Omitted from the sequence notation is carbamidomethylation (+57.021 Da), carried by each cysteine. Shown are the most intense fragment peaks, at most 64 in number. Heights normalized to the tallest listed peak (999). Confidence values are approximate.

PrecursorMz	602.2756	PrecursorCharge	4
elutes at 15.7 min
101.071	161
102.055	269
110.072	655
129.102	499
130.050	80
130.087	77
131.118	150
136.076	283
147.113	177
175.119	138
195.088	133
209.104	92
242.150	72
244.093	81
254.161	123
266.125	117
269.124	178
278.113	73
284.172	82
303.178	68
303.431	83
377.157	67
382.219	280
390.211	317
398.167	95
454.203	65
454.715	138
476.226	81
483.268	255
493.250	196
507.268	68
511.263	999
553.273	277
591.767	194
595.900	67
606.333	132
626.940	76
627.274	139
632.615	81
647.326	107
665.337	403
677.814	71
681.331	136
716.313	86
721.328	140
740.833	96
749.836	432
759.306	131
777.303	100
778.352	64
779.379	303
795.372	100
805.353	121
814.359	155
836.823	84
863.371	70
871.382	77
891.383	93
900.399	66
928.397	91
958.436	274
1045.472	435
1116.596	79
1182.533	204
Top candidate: RPGAEPGNEGSTAHSYNQYSQR [high]
Chemical formula: C99H148N34O37
Interpreted peaks:
175.119 → y1 +R
303.178 → y2 +Q
390.211 → y3 +S
553.273 → y4 +Y
681.331 → y5 +Q
795.372 → y6 +N
958.436 → y7 +Y
1045.472 → y8 +S
1182.533 → y9 +H
591.767 → y9^2+
677.814 → y11^2+ +TA
721.328 → y12^2+ +S
749.836 → y13^2+ +G
814.359 → y14^2+ +E
871.382 → y15^2+ +N
632.615 → y17^3+ +PG
254.161 → b2 +RP
382.219 → b4 +GA
511.263 → b5 +E
665.337 → b7 +PG
779.379 → b8 +N
454.715 → b9^2+ +E
778.352 → y6-NH3
740.833 → y13-H2O^2+
805.353 → y14-H2O^2+
493.250 → b5-H2O
647.326 → b7-H2O
716.313 → b15-NH3^2+
483.268 → a5
209.104 → int AH
244.093 → int NE
269.124 → int PGN
278.113 → int YN
398.167 → int EPGN
101.071 → immonium Q
102.055 → immonium E
110.072 → immonium H
136.076 → immonium Y

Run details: The sample was digested using trypsin. Mass spectrometer: Q Exactive HF-X.